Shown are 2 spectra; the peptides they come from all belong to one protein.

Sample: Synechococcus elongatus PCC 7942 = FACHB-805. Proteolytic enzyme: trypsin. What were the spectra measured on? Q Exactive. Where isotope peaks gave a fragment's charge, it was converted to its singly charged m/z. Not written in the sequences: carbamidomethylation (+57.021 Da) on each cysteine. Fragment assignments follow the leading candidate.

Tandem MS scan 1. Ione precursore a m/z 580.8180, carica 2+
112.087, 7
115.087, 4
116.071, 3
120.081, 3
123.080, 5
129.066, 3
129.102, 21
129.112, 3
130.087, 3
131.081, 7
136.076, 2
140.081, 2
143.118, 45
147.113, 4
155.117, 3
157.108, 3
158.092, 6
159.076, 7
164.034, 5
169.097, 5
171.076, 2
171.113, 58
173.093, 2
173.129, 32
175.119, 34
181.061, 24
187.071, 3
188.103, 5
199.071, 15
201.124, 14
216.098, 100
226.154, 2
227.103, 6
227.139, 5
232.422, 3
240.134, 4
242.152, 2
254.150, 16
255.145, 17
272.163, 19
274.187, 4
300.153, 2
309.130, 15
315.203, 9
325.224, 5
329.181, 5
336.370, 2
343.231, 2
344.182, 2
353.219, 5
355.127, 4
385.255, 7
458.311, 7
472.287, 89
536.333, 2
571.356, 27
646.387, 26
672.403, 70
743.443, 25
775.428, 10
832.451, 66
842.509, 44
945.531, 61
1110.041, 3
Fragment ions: 112.087 (Imm-R-NH3) | 157.108 (y1-H2O) | 158.092 (y1-NH3) | 175.119 (y1) | 188.103 (a2) | 199.071 (b2-NH3) | 216.098 (b2) | 274.187 (y2) | 300.153 (LGE internal) | 329.181 (b3) | 458.311 (y4) | 646.387 (y6) | 775.428 (y7) | 832.451 (y8) | 945.531 (y9)
Sequence: SQLGESTAIVR
Match confidence: 99%

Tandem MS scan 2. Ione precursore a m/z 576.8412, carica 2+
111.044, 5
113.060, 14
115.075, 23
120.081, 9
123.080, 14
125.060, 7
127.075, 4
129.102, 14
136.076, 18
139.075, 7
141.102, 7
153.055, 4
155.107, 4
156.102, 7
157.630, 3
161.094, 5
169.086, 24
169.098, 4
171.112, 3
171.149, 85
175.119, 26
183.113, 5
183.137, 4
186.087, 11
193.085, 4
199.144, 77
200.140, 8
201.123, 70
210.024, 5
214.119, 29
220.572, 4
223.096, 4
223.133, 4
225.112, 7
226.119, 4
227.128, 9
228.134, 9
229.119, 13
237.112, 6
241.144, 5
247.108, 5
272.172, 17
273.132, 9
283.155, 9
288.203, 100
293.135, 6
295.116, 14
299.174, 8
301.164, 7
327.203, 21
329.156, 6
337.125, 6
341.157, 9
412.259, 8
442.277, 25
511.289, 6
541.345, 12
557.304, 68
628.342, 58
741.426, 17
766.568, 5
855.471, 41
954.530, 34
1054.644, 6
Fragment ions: 141.102 (AP-CO internal) | 169.098 (AP internal) | 171.149 (a2) | 175.119 (y1) | 199.144 (b2) | 200.140 (NL-CO internal) | 201.123 (DL-CO internal) | 214.119 (VN internal) | 226.119 (APG internal) | 228.134 (NL internal) | 229.119 (DL internal) | 288.203 (y2) | 299.174 (NLA internal) | 327.203 (VNL internal) | 412.259 (b4) | 557.304 (y5) | 628.342 (y6) | 741.426 (y7) | 855.471 (y8) | 954.530 (y9)
Sequence: VVVNLAPGDLR
Match confidence: 99%

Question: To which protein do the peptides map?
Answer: Mg chelatase-related protein (Synpcc7942_1391, Q31NE8).

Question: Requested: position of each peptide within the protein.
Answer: VVVNLAPGDLR (64-74), SQLGESTAIVR (406-416).

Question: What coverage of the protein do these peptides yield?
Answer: The peptides cover 22 of the 512 residues, i.e. 4%.